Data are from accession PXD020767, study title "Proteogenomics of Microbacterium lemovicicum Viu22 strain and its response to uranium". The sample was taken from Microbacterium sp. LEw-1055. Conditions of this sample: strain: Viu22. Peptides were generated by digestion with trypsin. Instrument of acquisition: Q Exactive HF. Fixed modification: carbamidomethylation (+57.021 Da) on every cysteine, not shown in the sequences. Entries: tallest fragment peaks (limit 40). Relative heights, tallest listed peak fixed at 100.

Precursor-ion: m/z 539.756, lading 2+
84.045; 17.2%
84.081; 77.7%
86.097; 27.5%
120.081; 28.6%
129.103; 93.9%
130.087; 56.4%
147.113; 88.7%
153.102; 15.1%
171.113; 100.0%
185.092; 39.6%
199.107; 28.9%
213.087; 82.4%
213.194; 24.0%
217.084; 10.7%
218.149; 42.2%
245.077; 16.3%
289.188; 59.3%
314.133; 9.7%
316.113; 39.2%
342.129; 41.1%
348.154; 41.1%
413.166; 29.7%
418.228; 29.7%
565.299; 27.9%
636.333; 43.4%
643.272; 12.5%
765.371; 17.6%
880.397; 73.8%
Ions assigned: 147.113 = y_1; 218.149 = y_2; 289.188 = y_3; 418.228 = y_4; 565.299 = y_5; 636.333 = y_6; 765.371 = y_7; 880.397 = y_8; 199.107 = b_2; 314.133 = b_3; 129.103 = y_1-18; 130.087 = y_1-17; 643.272 = b_6-18; 171.113 = a_2; 185.092 = PD-28 internal; 213.087 = PD internal; 245.077 = DE internal; 316.113 = DEA internal; 342.129 = PDE internal; 348.154 = EAF internal; 413.166 = PDEA internal; 84.045 = imm. E-18; 84.081 = imm. K-17; 120.081 = imm. F
Potential peptides:
1. TPDEAFEAAK - 99%
Molecular formula: C47H71N11O18 | Explained intensity: 93% | Neutral mass: 1077.497 Da